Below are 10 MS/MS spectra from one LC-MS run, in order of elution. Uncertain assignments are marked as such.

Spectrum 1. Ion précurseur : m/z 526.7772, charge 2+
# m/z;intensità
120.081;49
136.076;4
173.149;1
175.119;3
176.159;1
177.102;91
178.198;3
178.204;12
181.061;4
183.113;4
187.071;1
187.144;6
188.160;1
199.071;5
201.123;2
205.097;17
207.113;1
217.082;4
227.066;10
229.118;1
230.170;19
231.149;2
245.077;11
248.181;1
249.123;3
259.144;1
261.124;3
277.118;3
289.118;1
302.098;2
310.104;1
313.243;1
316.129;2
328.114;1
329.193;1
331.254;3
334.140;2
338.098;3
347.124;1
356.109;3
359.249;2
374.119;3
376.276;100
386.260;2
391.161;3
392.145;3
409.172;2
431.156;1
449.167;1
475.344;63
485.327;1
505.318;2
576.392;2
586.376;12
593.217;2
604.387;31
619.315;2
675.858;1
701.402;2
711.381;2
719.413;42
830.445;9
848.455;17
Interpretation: GFEDEVK[+229.1629] (98%)
Molecular formula: C44[13C]4H74N9[15N]O16 | Matched intensity: 85%
Assigned peaks: 120.081 is imm F, 177.102 is a2, 201.123 is internal EV-CO, 205.097 is b2, 217.082 is internal ED-CO, 227.066 is internal ED-H2O, 229.118 is internal EV, 230.170 is tag ion, 245.077 is internal ED, 249.123 is internal FE-CO, 277.118 is internal FE, 316.129 is b3-H2O, 334.140 is b3, 356.109 is internal EDE-H2O, 359.249 is y1-NH3, 374.119 is internal EDE, 376.276 is y1, 392.145 is internal FED, 431.156 is b4-H2O, 449.167 is b4, 475.344 is y2, 586.376 is y3-H2O, 604.387 is y3, 701.402 is y4-H2O, 719.413 is y4, 830.445 is y5-H2O, 848.455 is y5

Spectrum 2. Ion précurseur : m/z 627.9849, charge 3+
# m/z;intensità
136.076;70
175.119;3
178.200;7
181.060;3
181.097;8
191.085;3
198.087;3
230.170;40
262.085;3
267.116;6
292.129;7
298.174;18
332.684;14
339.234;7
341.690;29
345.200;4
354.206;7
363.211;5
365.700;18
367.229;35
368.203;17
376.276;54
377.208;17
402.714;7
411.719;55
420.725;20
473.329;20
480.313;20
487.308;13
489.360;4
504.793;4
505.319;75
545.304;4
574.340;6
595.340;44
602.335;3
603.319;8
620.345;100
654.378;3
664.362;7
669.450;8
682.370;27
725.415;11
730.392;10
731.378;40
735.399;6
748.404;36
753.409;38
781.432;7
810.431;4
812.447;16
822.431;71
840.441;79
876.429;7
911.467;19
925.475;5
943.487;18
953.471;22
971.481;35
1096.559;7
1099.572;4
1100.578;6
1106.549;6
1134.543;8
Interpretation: [+229.1629]-HIDSASMYQN[+0.9840]EK[+229.1629] (99%)
Molecular formula: C75[13C]8H130N18[15N]2O27S | Matched intensity: 88%
Assigned peaks: 136.076 is imm Y, 230.170 is tag ion, 292.129 is internal YQ, 298.174 is b3++, 332.684 is b4-H2O++, 339.234 is a1, 341.690 is b4++, 365.700 is y4-H2O++, 367.229 is b1, 368.203 is b5-H2O++, 376.276 is y1, 377.208 is b5++, 411.719 is b6-H2O++, 420.725 is b6++, 480.313 is b2, 487.308 is y2-H2O, 505.319 is y2, 595.340 is b3, 602.335 is y3-H2O, 603.319 is y3-NH3, 620.345 is y3, 654.378 is a4, 664.362 is b4-H2O, 682.370 is b4, 725.415 is a5, 730.392 is y4-H2O, 731.378 is y4-NH3, 735.399 is b5-H2O, 748.404 is y4, 753.409 is b5, 812.447 is a6, 822.431 is b6-H2O, 840.441 is b6, 911.467 is y5, 943.487 is a7, 953.471 is b7-H2O, 971.481 is b7, 1106.549 is a8, 1134.543 is b8

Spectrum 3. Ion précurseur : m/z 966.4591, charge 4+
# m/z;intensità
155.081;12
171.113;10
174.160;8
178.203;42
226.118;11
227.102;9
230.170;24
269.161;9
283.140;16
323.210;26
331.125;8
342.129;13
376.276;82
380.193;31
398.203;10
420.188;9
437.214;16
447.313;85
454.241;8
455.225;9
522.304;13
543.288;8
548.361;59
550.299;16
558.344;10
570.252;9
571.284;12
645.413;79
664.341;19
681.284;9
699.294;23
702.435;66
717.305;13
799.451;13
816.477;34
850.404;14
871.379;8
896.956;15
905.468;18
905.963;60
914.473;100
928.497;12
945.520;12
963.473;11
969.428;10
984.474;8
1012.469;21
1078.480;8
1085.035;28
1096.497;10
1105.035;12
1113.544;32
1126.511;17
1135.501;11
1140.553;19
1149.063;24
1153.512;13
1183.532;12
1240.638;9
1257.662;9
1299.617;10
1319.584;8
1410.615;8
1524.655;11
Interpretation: SGIGTGDEPGPQGLNGEAGPEDPSRETPSQENGPTAK[+229.1629] (90%)
Molecular formula: C156[13C]4H253N46[15N]O64 | Matched intensity: 80%
Assigned peaks: 155.081 is internal PG, 171.113 is internal GI, 226.118 is internal PQ, 227.102 is internal EP, 230.170 is tag ion, 283.140 is internal GPQ, 323.210 is y4++, 331.125 is internal GTGD, 342.129 is internal DEP, 376.276 is y1, 380.193 is internal PGPQ, 398.203 is b5-H2O, 437.214 is internal PGPQG, 447.313 is y2, 455.225 is b6-H2O, 548.361 is y3, 550.299 is internal PGPQGL, 570.252 is b7-H2O, 571.284 is internal PSRET, 645.413 is y4, 699.294 is b8-H2O, 702.435 is y5, 717.305 is b8, 799.451 is y6-NH3, 816.477 is y6, 871.379 is b10, 905.468 is y15-H2O++, 905.963 is y15-NH3++, 914.473 is y15++, 928.497 is y7-NH3, 945.520 is y7, 963.473 is y16-NH3++, 1078.480 is b12-H2O, 1085.035 is y18++, 1096.497 is b12, 1105.035 is y19-NH3++, 1113.544 is y19++, 1135.501 is b13-H2O, 1140.553 is y20-NH3++, 1149.063 is y20++, 1153.512 is b13, 1240.638 is y10-NH3, 1257.662 is y10

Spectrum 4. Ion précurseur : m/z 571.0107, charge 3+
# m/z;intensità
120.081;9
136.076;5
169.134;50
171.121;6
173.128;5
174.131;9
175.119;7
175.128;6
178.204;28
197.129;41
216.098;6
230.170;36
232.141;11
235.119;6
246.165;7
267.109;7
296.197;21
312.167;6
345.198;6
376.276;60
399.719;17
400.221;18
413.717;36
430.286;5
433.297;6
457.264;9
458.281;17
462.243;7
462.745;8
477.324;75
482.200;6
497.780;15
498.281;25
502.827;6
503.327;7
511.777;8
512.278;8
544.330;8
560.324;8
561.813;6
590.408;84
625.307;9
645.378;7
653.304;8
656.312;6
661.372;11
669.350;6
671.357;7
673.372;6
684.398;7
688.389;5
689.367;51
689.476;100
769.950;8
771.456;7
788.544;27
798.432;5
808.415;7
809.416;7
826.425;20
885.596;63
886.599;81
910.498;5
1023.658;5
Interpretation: [+229.1629]-VSQEH[+15.9949]PVVLTK[+229.1629] (25%)
Assigned peaks: 169.134 is internal PV-CO, 197.129 is internal PV, 216.098 is internal SQ, 230.170 is tag ion, 296.197 is internal PVV, 376.276 is y1, 413.717 is b5++, 462.243 is b6++, 462.745 is b6++ M+1, 477.324 is y2, 511.777 is b7++, 512.278 is b7++ M+1, 544.330 is b3, 590.408 is y3, 645.378 is a4, 673.372 is b4, 689.476 is y4, 788.544 is y5, 798.432 is a5, 808.415 is b5-H2O, 809.416 is b5-H2O M+1, 826.425 is b5, 885.596 is y6

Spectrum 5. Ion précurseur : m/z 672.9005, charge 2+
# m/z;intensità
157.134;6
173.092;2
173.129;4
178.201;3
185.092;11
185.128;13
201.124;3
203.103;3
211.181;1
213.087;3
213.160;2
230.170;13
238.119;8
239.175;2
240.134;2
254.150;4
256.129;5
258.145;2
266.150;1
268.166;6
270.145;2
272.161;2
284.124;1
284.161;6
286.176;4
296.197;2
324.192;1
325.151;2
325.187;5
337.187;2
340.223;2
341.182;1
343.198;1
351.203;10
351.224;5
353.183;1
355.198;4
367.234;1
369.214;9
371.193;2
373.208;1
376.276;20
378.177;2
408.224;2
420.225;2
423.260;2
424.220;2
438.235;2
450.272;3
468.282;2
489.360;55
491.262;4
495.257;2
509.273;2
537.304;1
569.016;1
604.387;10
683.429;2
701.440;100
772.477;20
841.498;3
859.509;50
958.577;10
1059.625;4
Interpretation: LATTVSAPDLK[+229.1629] (99%)
Molecular formula: C57[13C]4H106N13[15N]O19 | Matched intensity: 82%
Assigned peaks: 157.134 is a2, 173.092 is internal AT, 173.129 is internal TV-CO, 185.092 is internal PD-CO, 185.128 is b2, 201.124 is internal TV, 203.103 is internal TT, 213.087 is internal PD, 230.170 is tag ion, 238.119 is internal SAP-H2O, 240.134 is internal VSA-H2O, 256.129 is internal SAP, 258.145 is internal VSA, 268.166 is b3-H2O, 284.124 is internal APD, 286.176 is b3, 355.198 is internal VSAP, 369.214 is b4-H2O, 373.208 is internal ATTV, 376.276 is y1, 468.282 is b5-H2O, 489.360 is y2, 604.387 is y3, 683.429 is y4-H2O, 701.440 is y4, 772.477 is y5, 841.498 is y6-H2O, 859.509 is y6, 958.577 is y7, 1059.625 is y8

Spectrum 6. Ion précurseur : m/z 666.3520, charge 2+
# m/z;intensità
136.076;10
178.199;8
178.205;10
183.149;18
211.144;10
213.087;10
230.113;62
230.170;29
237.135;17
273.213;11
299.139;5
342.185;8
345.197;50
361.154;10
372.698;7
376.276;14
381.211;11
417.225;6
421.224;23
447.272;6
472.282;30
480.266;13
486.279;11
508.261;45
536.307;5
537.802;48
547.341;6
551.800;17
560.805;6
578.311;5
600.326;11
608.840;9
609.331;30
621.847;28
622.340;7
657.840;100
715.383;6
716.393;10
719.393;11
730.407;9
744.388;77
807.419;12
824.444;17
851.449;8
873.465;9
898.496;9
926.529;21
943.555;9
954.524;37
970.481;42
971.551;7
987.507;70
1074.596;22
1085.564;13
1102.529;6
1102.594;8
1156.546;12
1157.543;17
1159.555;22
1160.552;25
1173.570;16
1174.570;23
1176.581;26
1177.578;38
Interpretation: [+229.1629]-DYPRPIMPN (99%)
Molecular formula: C57[13C]4H95N14[15N]O16S | Matched intensity: 60% | Termini: one end was not made by the enzyme
Assigned peaks: 136.076 is imm Y, 183.149 is internal PI-CO, 211.144 is internal PI, 213.087 is y2-NH3, 230.113 is y2, 230.170 is tag ion, 342.185 is internal PIM, 345.197 is b1, 361.154 is y3, 372.698 is b4-NH3++, 381.211 is b4++, 417.225 is internal YPR, 421.224 is b5-NH3++, 480.266 is a2, 486.279 is b6++, 508.261 is b2, 551.800 is b7++, 600.326 is b8++, 657.840 is precursor-NH3++, 744.388 is b4-NH3, 807.419 is y7-NH3, 824.444 is y7, 943.555 is a6, 954.524 is b6-NH3, 970.481 is y8-NH3, 971.551 is b6, 987.507 is y8, 1074.596 is a7, 1085.564 is b7-NH3, 1102.594 is b7

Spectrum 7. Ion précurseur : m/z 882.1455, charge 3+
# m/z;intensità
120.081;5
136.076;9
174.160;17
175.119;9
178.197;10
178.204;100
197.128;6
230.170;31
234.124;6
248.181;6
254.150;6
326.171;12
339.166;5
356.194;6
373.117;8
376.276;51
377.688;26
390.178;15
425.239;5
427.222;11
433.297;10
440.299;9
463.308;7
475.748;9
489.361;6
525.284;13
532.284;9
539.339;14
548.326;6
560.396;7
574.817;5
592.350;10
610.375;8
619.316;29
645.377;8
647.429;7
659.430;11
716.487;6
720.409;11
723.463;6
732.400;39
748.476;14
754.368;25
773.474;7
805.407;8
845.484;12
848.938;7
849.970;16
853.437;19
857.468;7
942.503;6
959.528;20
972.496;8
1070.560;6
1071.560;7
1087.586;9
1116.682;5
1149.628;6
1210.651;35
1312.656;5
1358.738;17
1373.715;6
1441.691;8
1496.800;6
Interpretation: [+229.1629]-GSQHDVPVVPLDVVDHQTDK[+229.1629] isolated at M+1 (99%)
Molecular formula: C110[13C]8H189N29[15N]2O37 | Matched intensity: 30%
Assigned peaks: 230.170 is tag ion, 326.171 is internal PLD, 376.276 is y1, 377.688 is b5++, 425.239 is internal VPLD, 427.222 is b6++, 475.748 is b7++, 525.284 is b8++, 574.817 is b9++, 592.350 is y3, 720.409 is y4, 754.368 is b5, 853.437 is b6, 857.468 is y5, 972.496 is y6, 1071.560 is y7

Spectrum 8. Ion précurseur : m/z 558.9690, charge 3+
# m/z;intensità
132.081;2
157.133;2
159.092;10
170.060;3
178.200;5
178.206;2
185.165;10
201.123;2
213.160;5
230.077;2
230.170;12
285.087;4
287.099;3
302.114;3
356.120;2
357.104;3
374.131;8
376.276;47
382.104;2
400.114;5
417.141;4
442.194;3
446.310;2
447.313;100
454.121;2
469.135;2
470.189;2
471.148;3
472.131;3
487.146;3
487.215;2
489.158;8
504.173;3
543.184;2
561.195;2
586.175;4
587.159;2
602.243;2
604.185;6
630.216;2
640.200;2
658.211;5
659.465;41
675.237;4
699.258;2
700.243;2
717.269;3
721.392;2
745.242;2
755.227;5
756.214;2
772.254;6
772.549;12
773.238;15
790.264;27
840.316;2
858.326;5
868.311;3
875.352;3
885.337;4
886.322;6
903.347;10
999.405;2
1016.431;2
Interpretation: WDDSGNDIIVLAK[+229.1629] (99%)
Molecular formula: C72[13C]4H120N17[15N]O24 | Matched intensity: 77%
Assigned peaks: 159.092 is imm W, 185.165 is internal IV-CO, 213.160 is internal IV, 230.077 is internal ND, 230.170 is tag ion, 287.099 is internal GND, 302.114 is b2, 374.131 is internal DSGN, 376.276 is y1, 417.141 is b3, 447.313 is y2, 504.173 is b4, 543.184 is b5-H2O, 561.195 is b5, 658.211 is b6-NH3, 659.465 is y4, 675.237 is b6, 772.254 is b7-H2O, 772.549 is y5, 773.238 is b7-NH3, 790.264 is b7, 875.352 is a8, 885.337 is b8-H2O, 886.322 is b8-NH3, 903.347 is b8, 999.405 is b9-NH3, 1016.431 is b9

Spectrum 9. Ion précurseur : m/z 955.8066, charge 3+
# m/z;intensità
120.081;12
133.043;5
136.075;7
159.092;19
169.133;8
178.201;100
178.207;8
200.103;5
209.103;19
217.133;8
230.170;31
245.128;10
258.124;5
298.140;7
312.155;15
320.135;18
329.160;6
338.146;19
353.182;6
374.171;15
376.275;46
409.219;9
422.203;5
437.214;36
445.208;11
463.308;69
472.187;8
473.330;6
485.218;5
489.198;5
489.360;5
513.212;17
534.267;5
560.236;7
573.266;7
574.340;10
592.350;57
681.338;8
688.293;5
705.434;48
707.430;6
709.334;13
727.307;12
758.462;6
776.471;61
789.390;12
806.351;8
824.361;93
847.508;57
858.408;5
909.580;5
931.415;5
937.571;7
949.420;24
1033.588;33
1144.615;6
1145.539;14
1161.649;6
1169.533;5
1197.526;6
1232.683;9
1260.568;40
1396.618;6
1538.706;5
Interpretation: HAEVPPGTC[+57.0215]PVDPFEAQWAALESK[+229.1629] (99%)
Molecular formula: C126[13C]4H194N31[15N]O39S | Matched intensity: 70%
Assigned peaks: 120.081 is imm F, 133.043 is imm C(cam), 159.092 is imm W, 200.103 is internal AQ, 209.103 is b2, 217.133 is internal PF-CO, 230.170 is tag ion, 245.128 is internal PF, 258.124 is internal WA, 312.155 is internal PVD, 320.135 is b3-H2O, 329.160 is internal WAA, 338.146 is b3, 353.182 is internal PPGT, 374.171 is internal PFE, 376.275 is y1, 409.219 is a4, 437.214 is b4, 445.208 is internal PFEA, 463.308 is y2, 472.187 is internal C[+57.0215]PVD, 489.198 is internal DPFE, 513.212 is internal PPGTC[+57.0215], 534.267 is b5, 573.266 is internal PFEAQ, 574.340 is y3-H2O, 592.350 is y3, 705.434 is y4, 758.462 is y5-H2O, 776.471 is y5, 789.390 is b8, 847.508 is y6, 931.415 is b9-H2O, 949.420 is b9, 1033.588 is y7, 1144.615 is y8-NH3, 1145.539 is b11, 1161.649 is y8, 1232.683 is y9, 1260.568 is b12

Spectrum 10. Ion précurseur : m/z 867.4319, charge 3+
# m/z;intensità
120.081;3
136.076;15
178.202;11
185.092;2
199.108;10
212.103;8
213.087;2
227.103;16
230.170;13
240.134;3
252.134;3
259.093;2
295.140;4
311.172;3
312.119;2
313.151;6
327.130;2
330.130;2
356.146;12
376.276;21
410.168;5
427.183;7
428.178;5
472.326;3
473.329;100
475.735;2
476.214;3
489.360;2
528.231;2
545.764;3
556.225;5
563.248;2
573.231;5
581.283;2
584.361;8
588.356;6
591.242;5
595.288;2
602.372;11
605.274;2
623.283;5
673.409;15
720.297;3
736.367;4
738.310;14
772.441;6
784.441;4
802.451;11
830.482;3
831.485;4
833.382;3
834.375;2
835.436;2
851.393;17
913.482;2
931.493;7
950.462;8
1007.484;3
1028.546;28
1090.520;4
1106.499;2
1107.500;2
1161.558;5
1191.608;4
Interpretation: DPNTYFIVGTAMVYPEEAEPK[+229.1629] (99%)
Molecular formula: C116[13C]4H179N24[15N]O37S | Matched intensity: 87%
Assigned peaks: 120.081 is imm F, 136.076 is imm Y, 185.092 is a2, 199.108 is internal PE-CO, 212.103 is internal PN, 213.087 is b2, 227.103 is internal PE, 230.170 is tag ion, 259.093 is internal EE, 295.140 is internal PNT-H2O, 312.119 is internal EEA-H2O, 313.151 is internal PNT, 327.130 is b3, 330.130 is internal EEA, 356.146 is internal PEE, 376.276 is y1, 410.168 is b4-H2O, 427.183 is internal PEEA, 428.178 is b4, 473.329 is y2, 476.214 is internal PNTY, 556.225 is internal PEEAE, 563.248 is a5, 573.231 is b5-H2O, 584.361 is y3-H2O, 591.242 is b5, 602.372 is y3, 623.283 is internal PNTYF, 673.409 is y4, 720.297 is b6-H2O, 736.367 is internal PNTYFI, 738.310 is b6, 784.441 is y5-H2O, 802.451 is y5, 833.382 is b7-H2O, 834.375 is b7-NH3, 851.393 is b7, 913.482 is y6-H2O, 931.493 is y6, 950.462 is b8, 1007.484 is b9, 1028.546 is y7, 1090.520 is b10-H2O, 1161.558 is b11-H2O, 1191.608 is y8

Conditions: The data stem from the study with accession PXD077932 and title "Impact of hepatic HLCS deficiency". Sample from Mus musculus. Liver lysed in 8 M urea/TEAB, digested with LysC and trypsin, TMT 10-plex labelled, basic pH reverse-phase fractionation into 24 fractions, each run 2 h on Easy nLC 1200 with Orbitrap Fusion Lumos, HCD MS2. The proteins underwent trypsin digestion. How were the spectra acquired? On Orbitrap Fusion Lumos, using HCD.